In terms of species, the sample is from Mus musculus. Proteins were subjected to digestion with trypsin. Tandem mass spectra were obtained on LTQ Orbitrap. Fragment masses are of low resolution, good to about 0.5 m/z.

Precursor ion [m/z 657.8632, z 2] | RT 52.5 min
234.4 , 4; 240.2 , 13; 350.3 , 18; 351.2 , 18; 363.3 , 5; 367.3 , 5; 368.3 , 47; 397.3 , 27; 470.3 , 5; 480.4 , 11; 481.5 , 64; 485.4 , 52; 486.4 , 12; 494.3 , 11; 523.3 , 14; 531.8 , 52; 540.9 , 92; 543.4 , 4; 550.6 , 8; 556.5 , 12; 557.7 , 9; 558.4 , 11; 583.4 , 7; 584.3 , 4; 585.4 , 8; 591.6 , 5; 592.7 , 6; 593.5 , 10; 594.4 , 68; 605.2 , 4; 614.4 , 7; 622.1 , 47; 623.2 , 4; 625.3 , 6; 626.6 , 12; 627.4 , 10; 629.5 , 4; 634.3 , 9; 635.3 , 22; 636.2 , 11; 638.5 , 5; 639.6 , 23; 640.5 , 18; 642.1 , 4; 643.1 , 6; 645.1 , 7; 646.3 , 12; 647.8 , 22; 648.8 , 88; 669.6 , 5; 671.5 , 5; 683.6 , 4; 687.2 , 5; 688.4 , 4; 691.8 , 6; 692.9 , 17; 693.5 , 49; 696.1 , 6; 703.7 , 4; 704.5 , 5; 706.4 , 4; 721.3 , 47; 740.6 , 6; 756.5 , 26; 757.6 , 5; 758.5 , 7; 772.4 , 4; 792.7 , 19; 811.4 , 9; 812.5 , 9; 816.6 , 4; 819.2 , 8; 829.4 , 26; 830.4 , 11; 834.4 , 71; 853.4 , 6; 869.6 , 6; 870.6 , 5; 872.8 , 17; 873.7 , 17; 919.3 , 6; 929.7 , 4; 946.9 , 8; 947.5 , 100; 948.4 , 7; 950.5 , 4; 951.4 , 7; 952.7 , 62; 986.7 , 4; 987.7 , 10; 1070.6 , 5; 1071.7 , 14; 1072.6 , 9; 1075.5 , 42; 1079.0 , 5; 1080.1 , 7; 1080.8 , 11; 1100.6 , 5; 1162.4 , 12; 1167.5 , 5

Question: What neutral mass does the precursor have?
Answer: Neutral mass: 1313.712 Da; formula: (m/z − 1.00728) × 2.

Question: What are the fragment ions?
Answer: 240.2 is y_2, 350.3 is y_3-H2O, 351.2 is y_3-NH3, 363.3 is b_3, 368.3 is y_3, 481.5 is y_4, 523.3 is b_4, 540.9 is y_9 2+, 594.4 is y_5, 622.1 is b_5 or y_10 2+, 648.8 is precursor-H2O 2+, 693.5 is y_6, 704.5 is b_6-NH3, 721.3 is b_6, 792.7 is y_7, 834.4 is b_7, 947.5 is b_8, 948.4 is b_8 isotope, 952.7 is y_8, 1075.5 is b_9, 1080.8 is y_9, 1162.4 is b_10

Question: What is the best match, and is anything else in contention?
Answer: AYQC(+57.02)VVLLQSK(+6.02), 0.99

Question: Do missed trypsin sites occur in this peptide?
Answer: None were missed.

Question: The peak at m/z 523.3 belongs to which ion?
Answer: The identity of the m/z 523.3 peak is b_4: the first 4 residues (AYQC), charge 1+.